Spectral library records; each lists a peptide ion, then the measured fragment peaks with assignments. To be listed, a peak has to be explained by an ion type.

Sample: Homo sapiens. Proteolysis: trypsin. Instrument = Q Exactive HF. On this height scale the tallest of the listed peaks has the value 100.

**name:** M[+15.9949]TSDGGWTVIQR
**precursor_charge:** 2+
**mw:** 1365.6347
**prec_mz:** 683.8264
1118.5601: 100% y_10
175.1192: 75% y_1
916.5031: 75% y_8
616.3804: 57% y_5
1031.5266: 57% y_9
249.0911: 47% b_2
221.0959: 34% a_2
416.2628: 32% y_3
859.4854: 30% y_7
303.1789: 26% y_2
1219.6111: 25% y_11
802.4614: 25% y_6
515.3332: 23% y_4
159.0912: 17% immonium W
1100.5488: 14% y_10-H2O
201.1239: 14% TV internal
185.0918: 14% b_2-CH4SO
231.0785: 11% b_2-H2O
158.0924: 10% y_1-NH3
112.0864: 10% immonium R-NH3
173.1279: 8% TV-CO internal
242.1485: 6% IQ internal
Conf.: 99%

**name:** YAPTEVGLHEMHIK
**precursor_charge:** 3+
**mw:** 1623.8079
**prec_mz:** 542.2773
136.0759: 100% immonium Y
207.1132: 62% a_2
110.0715: 28% immonium H
464.2442: 24% y_12^3+
647.3349: 23% y_11^2+
147.1130: 22% y_1
964.5052: 21% y_8
129.1024: 20% y_1-H2O
171.1130: 17% GL internal
794.4001: 16% y_6
235.1080: 15% b_2
695.8633: 13% y_12^2+
130.0864: 12% y_1-NH3
199.1081: 11% PT internal
328.1507: 10% PTE internal
260.1975: 10% y_2
310.1402: 10% PTE-H2O internal
532.2899: 9% y_9^2+
1063.5718: 9% y_9
657.3399: 9% y_5
231.0978: 9% TE internal
596.8126: 9% y_10^2+
587.8059: 7% y_10-H2O^2+
181.0978: 7% PT-H2O internal
528.2986: 7% y_4
397.7033: 6% y_6^2+
1192.6204: 6% y_10
482.7571: 6% y_8^2+
397.2563: 6% y_3
1293.6685: 6% y_11
597.3220: 5% PTEVGL internal
638.3320: 4% y_11-H2O^2+
143.1183: 4% GL-CO internal
203.1033: 4% TE-CO internal
427.2181: 4% PTEV internal
907.4859: 4% y_7
398.1505: 3% HEM internal
Conf.: 99%

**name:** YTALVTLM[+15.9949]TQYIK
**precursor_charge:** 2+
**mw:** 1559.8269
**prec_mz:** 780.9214
129.1024: 100% y_1-H2O
136.0758: 96% immonium Y
147.1130: 67% y_1
318.1447: 59% b_3-H2O
247.1077: 55% b_2-H2O
1013.5334: 45% y_8
237.1231: 34% a_2
130.0866: 34% y_1-NH3
1112.6036: 22% y_9
336.1558: 21% b_3
421.2469: 18% a_4
265.1201: 16% b_2
735.4024: 16% y_6-CH4SO
260.1981: 15% y_2
652.3637: 14% y_5
286.1773: 14% TAL internal
799.4078: 13% y_6
449.2387: 12% b_4
385.2462: 11% TALV internal
1161.6815: 10% y_10-CH4SO
Conf.: 99%

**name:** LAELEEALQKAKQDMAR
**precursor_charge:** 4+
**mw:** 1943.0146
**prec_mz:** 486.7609
157.1336: 100% a_2
215.1391: 75% EL-CO internal
759.8909: 69% y_13^2+ iso1
695.3716: 65% y_12^2+ iso1
759.3948: 63% y_13^2+
201.0871: 63% AE internal
819.4155: 60% y_7
185.1285: 60% b_2
694.8697: 51% y_12^2+
173.0924: 48% AE-CO internal
816.4339: 46% y_14^2+ iso1
630.8477: 37% y_11^2+ iso1
947.5093: 37% y_8
630.3484: 36% y_11^2+
815.9346: 33% y_14^2+
529.7775: 32% y_9-NH3^2+
620.2847: 30% y_5
748.3781: 29% y_6
243.1333: 28% EL internal
377.1951: 28% y_3
594.8270: 26% y_10^2+
175.1186: 26% y_1
750.8807: 26% y_13-NH3^2+
686.3618: 22% y_12-NH3^2+
685.8658: 22% y_12-H2O^2+
538.2870: 22% y_9^2+
529.2811: 21% y_9-H2O^2+
314.1707: 21% b_3
750.3838: 20% y_13-H2O^2+
474.2605: 18% y_8^2+
1075.5757: 18% y_9
259.0941: 16% EE internal
225.1242: 15% EL-H2O internal
242.1507: 15% LQ internal
492.2245: 15% y_4
330.1303: 13% EEA internal
241.0837: 11% EE-H2O internal
443.2160: 10% AELE internal
354.1665: 8% ELE-H2O internal
410.2138: 7% y_7^2+
372.1780: 7% ELE internal
Conf.: 99%